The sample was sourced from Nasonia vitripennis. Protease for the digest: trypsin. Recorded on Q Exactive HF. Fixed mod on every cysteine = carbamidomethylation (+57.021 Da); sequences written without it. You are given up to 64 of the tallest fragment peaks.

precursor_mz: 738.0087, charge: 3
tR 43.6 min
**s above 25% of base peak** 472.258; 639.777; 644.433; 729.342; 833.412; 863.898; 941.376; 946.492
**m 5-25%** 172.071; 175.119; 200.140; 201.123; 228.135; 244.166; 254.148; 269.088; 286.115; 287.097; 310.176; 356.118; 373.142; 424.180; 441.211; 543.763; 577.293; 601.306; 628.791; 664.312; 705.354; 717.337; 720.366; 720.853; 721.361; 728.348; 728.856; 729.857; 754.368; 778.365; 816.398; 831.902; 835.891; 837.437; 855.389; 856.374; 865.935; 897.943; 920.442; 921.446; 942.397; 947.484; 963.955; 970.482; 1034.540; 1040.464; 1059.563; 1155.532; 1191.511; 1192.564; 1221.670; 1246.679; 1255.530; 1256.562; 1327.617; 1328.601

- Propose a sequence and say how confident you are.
  NGNSLGNDLATGNM(ox)HVEPPMK - secure

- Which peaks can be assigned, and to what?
  * 472.258 = y4
* 863.898 = y16^2
* 664.312 = y12^2
* 172.071 = b2
* 721.361 = y13^2 13C
* 628.791 = y11^2
* 373.142 = b4
* 269.088 = b3-17
* 720.853 = y13^2
* 287.097 = internal GND
* 920.442 = y17^2
* 1040.464 = b11-17
* 286.115 = b3
* 1155.532 = y10
* 1327.617 = y12
* 356.118 = b4-17
* 601.306 = y5
* 831.902 = y16-64^2
* 855.389 = y16-17^2
* 837.437 = y7
* 778.365 = y14^2
* 963.955 = y18^2
Another precursor seems to contribute: EASELLQQSDVTR, 2+, precursor 738.37. Ions: y1 175.119, y5 577.293, y6 705.354, y7 833.412, y8 946.492